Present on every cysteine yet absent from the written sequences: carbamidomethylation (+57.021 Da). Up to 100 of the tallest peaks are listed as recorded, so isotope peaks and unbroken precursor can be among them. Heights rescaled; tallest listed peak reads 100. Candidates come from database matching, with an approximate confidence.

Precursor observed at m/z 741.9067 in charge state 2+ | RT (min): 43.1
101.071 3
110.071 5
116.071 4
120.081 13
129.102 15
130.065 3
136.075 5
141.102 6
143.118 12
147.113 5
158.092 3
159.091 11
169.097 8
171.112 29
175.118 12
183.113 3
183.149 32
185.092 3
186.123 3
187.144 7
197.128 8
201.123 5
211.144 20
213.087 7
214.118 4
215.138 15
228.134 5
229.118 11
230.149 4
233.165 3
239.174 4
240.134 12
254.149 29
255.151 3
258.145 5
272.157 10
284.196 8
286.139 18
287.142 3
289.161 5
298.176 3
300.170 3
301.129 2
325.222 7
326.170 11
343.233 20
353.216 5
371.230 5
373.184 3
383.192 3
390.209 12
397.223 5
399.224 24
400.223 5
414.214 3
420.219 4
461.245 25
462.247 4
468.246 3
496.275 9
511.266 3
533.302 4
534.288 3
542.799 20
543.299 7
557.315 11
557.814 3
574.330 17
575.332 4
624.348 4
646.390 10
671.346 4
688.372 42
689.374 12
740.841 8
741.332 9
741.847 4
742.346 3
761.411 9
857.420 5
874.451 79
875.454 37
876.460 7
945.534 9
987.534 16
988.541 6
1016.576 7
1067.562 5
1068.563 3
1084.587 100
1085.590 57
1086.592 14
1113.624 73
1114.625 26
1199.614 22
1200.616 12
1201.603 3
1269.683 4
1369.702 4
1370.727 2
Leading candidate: LGIDPIWNLATNR
Estimated confidence: confident, 99%
Modified residues: none; Elemental formula: C67H107N19O19; Theoretical neutral mass: 1481.7991 Da; Matched intensity: 66%; Source protein: V-type proton ATPase 116 kDa subunit a 2 (ATP6V0A2, Q9Y487); Organism: Homo sapiens; Observed mass: 1481.799 Da; Residues the ladder does not order: L1-G2
Identified fragments:
- 143.118: a2
- 158.092: y1-NH3
- 159.091: W immonium
- 171.112: b2
- 175.118: y1
- 183.149: int(PI-CO)
- 185.092: int(DP-CO)
- 201.123: int(ID-CO)
- 211.144: int(PI)
- 213.087: int(DP)
- 228.134: int(NL)
- 229.118: int(ID)
- 284.196: b3
- 286.139: int(GID)
- 287.142: int(GID) iso1
- 289.161: y2
- 300.170: int(IW)
- 301.129: int(WN)
- 326.170: int(IDP)
- 371.230: a4
- 373.184: y3-NH3
- 383.192: int(GIDP)
- 390.209: y3
- 397.223: int(PIW)
- 399.224: b4
- 400.223: b4 iso1
- 414.214: int(IWN)
- 461.245: y4
- 462.247: y4 iso1
- 496.275: b5
- 511.266: int(PIWN)
- 534.288: y9-NH3^2
- 542.799: y9^2
- 543.299: y9^2 iso1
- 574.330: y5
- 575.332: y5 iso1
- 624.348: int(PIWNL)
- 671.346: y6-NH3
- 688.372: y6
- 689.374: y6 iso1
- 857.420: y7-NH3
- 874.451: y7
- 875.454: y7 iso1
- 876.460: y7 iso2
- 987.534: y8
- 988.541: y8 iso1
- 1067.562: y9-NH3
- 1068.563: y9-NH3 iso1
- 1084.587: y9
- 1085.590: y9 iso1
- 1086.592: y9 iso2
- 1199.614: y10
- 1200.616: y10 iso1

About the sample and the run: Organism: Homo sapiens. Conditions of this sample: run type: fraction series; strain: MHCC97H; material: cells; health: hepatocellular carcinoma; method: Q Exactive, data-dependent LC-MS/MS. Fragmented using HCD.